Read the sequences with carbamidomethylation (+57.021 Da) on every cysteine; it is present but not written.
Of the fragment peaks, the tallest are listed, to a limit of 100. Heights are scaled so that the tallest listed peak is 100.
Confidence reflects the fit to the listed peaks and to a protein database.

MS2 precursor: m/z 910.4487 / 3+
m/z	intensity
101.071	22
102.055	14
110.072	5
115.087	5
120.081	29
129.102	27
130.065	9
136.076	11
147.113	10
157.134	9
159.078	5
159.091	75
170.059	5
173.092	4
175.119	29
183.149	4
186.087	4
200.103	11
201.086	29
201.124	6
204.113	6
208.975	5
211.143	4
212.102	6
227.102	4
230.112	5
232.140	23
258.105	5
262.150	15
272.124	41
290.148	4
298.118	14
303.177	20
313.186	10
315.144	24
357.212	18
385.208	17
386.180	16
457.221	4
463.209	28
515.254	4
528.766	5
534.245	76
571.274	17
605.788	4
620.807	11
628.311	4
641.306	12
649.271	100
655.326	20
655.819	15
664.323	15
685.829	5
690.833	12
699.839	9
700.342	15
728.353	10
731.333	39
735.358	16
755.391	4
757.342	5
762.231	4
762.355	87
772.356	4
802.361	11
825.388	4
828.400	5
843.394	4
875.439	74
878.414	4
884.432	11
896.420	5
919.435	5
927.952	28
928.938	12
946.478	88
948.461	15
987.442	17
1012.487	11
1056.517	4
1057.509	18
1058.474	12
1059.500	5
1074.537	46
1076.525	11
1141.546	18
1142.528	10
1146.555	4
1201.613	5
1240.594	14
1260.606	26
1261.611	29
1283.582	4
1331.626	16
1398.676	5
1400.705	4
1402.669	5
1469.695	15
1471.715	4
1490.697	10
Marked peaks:
imm Q	101.07
imm E	102.06
imm W	159.09
a2	173.09
y1	175.12
int. QA	200.10
b2	201.09
int. SAA-H2O	212.10
int. SAA	230.11
y2	232.14
int. EQ	258.11
b3	272.12
y3	303.18
int. AIQ	313.19
int. WQ	315.14
a4	357.21
b4	385.21
int. AWQ	386.18
int. AAWQ	457.22
y4	463.21
y10-H2O++	528.77
y5	534.25
b10++	571.27
b11++	620.81
y6	649.27
b12-H2O++	655.33
b12-NH3++	655.82
b12++	664.32
b13-H2O++	690.83
b13++	699.84
b13++ M+1	700.34
b14++	735.36
b7	755.39
y7	762.36
b15++	828.40
y8	875.44
b8	884.43
b17-NH3++	919.44
b17++	927.95
y9	946.48
b9	1012.49
y10-H2O	1056.52
y10-NH3	1057.51
y10	1074.54
b10	1141.55
b11	1240.59
y11	1260.61
y11 M+1	1261.61
y12	1331.63
b13	1398.68
y13	1402.67
b14	1469.70
y14-H2O	1471.72
Ranking:
1. AEAIQNKEQEVSAAWQALLDACAGR (confident)
Theoretical neutral mass: 2728.3239 Da | Error: +0.1 ppm | Matched intensity: 75% | Bonds covered: 21 of 24 | Neutral mass: 2728.324 Da

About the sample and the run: The sample under study is from Homo sapiens. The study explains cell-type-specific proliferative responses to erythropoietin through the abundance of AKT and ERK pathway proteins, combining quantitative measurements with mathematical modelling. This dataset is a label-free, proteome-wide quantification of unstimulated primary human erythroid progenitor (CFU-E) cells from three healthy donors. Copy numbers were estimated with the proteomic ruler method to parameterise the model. The sample: strain: primary erythroid progenitor (CFU-E) cells; material: whole cell lysate; clinical group: healthy donor; treatment: unstimulated, growth factor deprived; method: label-free LC-MS/MS, Q Exactive. Proteins were cut into peptides with trypsin. These are HCD spectra.